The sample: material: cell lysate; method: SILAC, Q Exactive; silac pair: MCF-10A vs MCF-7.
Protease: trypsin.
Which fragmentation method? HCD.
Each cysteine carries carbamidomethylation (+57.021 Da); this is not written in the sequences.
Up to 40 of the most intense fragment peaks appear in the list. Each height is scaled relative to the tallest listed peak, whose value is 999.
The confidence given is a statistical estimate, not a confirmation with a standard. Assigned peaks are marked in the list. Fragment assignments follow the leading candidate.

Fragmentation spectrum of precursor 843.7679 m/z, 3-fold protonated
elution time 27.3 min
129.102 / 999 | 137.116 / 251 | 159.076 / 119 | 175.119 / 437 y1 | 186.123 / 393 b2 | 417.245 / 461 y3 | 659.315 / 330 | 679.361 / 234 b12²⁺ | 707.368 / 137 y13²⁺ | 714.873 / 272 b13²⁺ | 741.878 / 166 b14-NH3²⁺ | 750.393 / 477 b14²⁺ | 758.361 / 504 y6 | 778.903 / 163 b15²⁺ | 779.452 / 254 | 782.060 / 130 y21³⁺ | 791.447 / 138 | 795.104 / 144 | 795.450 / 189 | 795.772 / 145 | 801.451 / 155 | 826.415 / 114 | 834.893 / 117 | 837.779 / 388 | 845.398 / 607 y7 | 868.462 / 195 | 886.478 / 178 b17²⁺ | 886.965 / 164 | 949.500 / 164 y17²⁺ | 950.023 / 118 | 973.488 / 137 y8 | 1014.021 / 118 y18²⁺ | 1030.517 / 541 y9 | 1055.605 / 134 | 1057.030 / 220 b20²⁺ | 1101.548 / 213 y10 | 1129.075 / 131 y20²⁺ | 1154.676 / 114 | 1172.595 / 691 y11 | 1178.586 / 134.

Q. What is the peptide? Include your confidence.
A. GKSTEEARKELQAAGKSPEDLER [0.99]